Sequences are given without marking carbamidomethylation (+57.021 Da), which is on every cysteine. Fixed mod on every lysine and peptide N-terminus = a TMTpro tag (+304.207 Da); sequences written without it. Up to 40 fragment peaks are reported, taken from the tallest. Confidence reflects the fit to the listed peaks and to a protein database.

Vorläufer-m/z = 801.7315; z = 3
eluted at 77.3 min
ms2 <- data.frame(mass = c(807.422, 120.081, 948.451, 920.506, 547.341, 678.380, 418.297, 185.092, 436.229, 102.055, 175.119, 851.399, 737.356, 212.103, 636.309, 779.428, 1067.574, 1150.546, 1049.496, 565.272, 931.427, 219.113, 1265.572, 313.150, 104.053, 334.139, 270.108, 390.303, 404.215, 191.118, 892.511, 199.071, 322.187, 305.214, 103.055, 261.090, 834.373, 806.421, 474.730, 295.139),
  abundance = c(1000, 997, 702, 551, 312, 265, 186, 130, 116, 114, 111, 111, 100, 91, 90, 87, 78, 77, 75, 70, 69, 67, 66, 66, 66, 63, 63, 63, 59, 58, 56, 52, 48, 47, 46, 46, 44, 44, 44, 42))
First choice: IEMELFADTTPNTAENFR [very strong, 99%]
PTMs: only the fixed ones; Precursor error: -0.9 ppm; Intensity explained: 94%; Protein match: Peptidyl-prolyl cis-trans isomerase CYP18-4 (CYP18-4, Q42406); Protein positions: 20-37; Measured neutral mass: 2402.173 Da
Assignments:
807.422,b4
120.081,imm. F
948.451,y8
920.506,b5
547.341,b2
678.380,b3
418.297,b1
436.229,y3
102.055,imm. E
175.119,y1
851.399,y7
737.356,y6
212.103,internal PN
636.309,y5
779.428,a4
1067.574,b6
1150.546,y10
1049.496,y9
565.272,y4
931.427,y8-NH3
219.113,internal FA
1265.572,y11
313.150,internal TPN
104.053,imm. M
334.139,internal FAD
390.303,a1
191.118,internal FA-CO
892.511,a5
322.187,y2
305.214,tag ion
261.090,internal EM
834.373,y7-NH3
474.730,y8(2+)
295.139,internal TPN-H2O

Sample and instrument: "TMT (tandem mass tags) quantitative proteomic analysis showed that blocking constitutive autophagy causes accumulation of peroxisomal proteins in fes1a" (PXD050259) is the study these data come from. Biological source: Arabidopsis thaliana. Sample details: material: seedlings; medium: MS solid medium. Enzymatic digestion was performed using trypsin. Acquired on Q Exactive HF with HCD.